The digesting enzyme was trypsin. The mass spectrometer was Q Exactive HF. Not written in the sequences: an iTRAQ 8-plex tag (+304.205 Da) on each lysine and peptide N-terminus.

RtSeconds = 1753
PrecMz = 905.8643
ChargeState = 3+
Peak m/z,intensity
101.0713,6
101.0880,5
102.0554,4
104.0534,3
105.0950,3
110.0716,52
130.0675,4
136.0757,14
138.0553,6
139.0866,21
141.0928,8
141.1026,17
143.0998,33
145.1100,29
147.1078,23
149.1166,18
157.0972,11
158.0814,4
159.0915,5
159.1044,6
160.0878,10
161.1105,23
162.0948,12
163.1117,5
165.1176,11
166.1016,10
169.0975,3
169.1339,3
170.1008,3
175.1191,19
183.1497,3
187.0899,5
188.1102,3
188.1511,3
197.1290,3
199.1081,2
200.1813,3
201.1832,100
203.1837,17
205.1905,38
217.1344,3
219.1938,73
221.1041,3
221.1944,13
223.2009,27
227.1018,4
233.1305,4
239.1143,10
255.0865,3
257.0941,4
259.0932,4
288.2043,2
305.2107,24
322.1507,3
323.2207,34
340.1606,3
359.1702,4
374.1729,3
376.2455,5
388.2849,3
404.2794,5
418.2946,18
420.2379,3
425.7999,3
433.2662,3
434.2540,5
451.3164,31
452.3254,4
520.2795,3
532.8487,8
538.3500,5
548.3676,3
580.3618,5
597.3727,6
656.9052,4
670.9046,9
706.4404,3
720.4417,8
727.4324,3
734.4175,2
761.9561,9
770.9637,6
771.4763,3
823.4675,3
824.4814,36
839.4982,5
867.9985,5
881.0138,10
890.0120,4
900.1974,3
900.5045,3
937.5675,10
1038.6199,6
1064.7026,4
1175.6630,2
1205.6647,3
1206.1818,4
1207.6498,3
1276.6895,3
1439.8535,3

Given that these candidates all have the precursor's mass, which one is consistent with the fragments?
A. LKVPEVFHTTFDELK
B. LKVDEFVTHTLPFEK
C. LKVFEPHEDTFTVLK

B
Compare the matched b and y ions: 4 for A, 18 for B and 3 for C.

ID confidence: firm, 99%
Peaks accounted for:
102.0554: imm E
110.0716: imm H
305.2107: whole tag
322.1507: int THT-18
340.1606: int THT
374.1729: int PFE
418.2946: b1
425.7999: b2^2
451.3164: y1
532.8487: b4^2
580.3618: y2
597.3727: b5^2
670.9046: b6^2
720.4417: b7^2
727.4324: y3
761.9561: b8-18^2
770.9637: b8^2
824.4814: y4
839.4982: b9^2
881.0138: b10-18^2
890.0120: b10^2
900.1974: p-17^3
937.5675: y5
1038.6199: y6
1064.7026: b4
1175.6630: y7
1439.8535: b7